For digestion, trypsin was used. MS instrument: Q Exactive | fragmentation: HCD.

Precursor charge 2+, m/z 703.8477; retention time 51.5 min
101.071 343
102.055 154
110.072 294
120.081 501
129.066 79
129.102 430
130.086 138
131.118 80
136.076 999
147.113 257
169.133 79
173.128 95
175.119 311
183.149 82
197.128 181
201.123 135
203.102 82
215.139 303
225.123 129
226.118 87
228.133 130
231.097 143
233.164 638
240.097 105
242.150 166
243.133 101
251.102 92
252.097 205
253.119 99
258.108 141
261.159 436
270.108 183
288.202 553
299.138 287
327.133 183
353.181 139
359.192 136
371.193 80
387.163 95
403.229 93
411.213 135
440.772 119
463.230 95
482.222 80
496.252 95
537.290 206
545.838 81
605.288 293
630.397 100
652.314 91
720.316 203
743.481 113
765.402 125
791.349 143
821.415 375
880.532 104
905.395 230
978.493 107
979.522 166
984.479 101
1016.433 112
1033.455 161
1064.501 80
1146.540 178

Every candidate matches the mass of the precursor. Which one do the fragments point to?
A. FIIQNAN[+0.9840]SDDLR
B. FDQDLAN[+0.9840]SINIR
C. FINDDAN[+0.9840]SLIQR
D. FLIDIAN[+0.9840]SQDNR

Answer: A

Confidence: 0.99
Labelled peaks: a2 at 233.164 | y2 at 288.202 | immonium F at 120.081 | b2 at 261.159 | immonium Q at 101.071 | y1 at 175.119 | y5 at 605.288 | y8 at 905.395 | y6 at 720.316 | y10 at 1146.540 | y9 at 1033.455 | y7 at 791.349 | y9-NH3 at 1016.433 | y3 at 403.229